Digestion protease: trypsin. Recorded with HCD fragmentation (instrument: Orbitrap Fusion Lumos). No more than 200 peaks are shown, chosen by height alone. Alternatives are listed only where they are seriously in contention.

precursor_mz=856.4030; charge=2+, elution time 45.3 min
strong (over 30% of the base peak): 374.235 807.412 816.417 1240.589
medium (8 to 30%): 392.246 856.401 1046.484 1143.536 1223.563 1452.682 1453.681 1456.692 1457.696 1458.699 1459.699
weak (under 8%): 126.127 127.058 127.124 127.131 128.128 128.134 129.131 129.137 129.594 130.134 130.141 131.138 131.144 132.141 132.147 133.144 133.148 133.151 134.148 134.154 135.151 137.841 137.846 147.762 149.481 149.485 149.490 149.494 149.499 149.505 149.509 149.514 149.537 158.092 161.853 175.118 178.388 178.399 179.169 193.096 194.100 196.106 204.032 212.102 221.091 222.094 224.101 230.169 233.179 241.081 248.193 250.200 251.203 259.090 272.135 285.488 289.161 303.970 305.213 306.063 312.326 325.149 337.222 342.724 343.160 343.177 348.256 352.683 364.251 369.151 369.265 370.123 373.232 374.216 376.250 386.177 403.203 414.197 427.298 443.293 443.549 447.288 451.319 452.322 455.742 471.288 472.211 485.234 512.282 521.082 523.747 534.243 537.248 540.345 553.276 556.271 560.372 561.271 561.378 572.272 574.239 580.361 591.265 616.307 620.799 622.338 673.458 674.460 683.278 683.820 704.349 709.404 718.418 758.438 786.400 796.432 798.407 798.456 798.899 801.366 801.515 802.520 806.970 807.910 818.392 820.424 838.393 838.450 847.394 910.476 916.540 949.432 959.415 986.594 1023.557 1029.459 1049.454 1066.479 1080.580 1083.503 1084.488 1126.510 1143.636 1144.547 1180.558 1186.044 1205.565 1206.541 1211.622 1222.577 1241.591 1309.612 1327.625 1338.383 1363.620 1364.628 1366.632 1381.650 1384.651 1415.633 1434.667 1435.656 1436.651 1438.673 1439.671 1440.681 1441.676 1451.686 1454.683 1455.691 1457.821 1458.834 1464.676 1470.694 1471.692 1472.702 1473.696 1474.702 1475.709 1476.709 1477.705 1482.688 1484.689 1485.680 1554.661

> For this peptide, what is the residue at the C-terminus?
It is arginine (R).

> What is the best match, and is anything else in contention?
[TMTpro]-S[Phospho]PPPMNLGMNNR
Assignment confidence: very high

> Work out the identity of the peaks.
tag reporter = 126.127, tag reporter = 127.124, tag reporter = 127.131, tag reporter = 128.128, tag reporter = 128.134, tag reporter = 129.131, tag reporter = 129.137, tag reporter = 130.134, tag reporter = 130.141, tag reporter = 131.138, tag reporter = 131.144, tag reporter = 132.141, tag reporter = 132.147, tag reporter = 133.144, tag reporter = 133.148, tag reporter = 133.151, tag reporter = 134.148, tag reporter = 134.154, tag reporter = 135.151, y1-NH3 = 158.092, y1 = 175.118, y2-NH3 = 272.135, y2 = 289.161, intact tag = 305.213, y3-NH3 = 386.177, y3 = 403.203, b2-H3PO4 = 471.288, b1 = 472.211, y9²⁺ = 523.747, y4 = 534.243, internal-PPPMN = 537.248, internal-PPMNL = 553.276, y10²⁺ = 572.272, y5-NH3 = 574.239, y5 = 591.265, y11²⁺ = 620.799, y6 = 704.349, b5-H3PO4 = 796.432, y7-NH3 = 801.366, precursor-H3PO4²⁺ = 807.412, precursor-H3PO4²⁺ M+1 = 807.910, y7 = 818.392, precursor-H2O²⁺ = 847.394, precursor²⁺ = 856.401, b6-H3PO4 = 910.476, y8 = 949.432, b7-H3PO4 = 1023.557, y9-NH3 = 1029.459, y9 = 1046.484, b8-H3PO4 = 1080.580, y10-NH3 = 1126.510, y10 = 1143.536, y10 M+1 = 1144.547, b9-H3PO4 = 1211.622, y11-NH3 = 1223.563, y11 = 1240.589, y11 M+1 = 1241.591

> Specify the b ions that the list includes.
b1.